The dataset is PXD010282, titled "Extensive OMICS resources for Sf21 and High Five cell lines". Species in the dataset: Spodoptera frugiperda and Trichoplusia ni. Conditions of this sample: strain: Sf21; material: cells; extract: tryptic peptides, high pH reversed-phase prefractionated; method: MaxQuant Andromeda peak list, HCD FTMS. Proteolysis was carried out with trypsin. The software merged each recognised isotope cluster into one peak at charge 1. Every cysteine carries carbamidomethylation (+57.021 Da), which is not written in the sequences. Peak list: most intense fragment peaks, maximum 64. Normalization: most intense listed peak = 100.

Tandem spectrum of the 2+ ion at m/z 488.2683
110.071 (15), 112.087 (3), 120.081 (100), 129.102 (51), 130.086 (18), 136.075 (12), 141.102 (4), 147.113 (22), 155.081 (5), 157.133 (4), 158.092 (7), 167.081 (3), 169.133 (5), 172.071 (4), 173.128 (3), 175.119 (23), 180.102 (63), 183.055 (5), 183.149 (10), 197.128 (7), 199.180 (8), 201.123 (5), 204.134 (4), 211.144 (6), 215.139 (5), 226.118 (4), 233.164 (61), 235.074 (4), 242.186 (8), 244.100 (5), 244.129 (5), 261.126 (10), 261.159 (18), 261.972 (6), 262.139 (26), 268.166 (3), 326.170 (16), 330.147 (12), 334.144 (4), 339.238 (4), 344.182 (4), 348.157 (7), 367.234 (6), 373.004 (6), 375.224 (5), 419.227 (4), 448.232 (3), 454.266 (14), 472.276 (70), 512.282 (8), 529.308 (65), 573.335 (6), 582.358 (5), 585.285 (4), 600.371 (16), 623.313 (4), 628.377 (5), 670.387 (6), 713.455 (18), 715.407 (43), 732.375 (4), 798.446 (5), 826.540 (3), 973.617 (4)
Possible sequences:
1. LM[Oxidation]SVPGISR (confidence 99%)
PTMs: oxidation on M2; Calculated mass: 974.5219 Da; Bonds covered: 4 of 8; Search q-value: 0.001; Specificity: one end was not made by the enzyme; Stretches of unproven order: L1-M2, P5-S8
Ions assigned:
ion	m/z
y1	175.119
y5	529.308
y6	628.377
y7	715.407
b2	261.126
b3	348.157
y1-NH3	158.092
y5-NH3	512.282
y8-CH4SO	798.446
b2-CH4SO	197.128
b3-H2O	330.147
int. PGI	268.166
int. M[Oxidation]SV	334.144
int. VPGI	367.234
imm(R-NH3)	112.087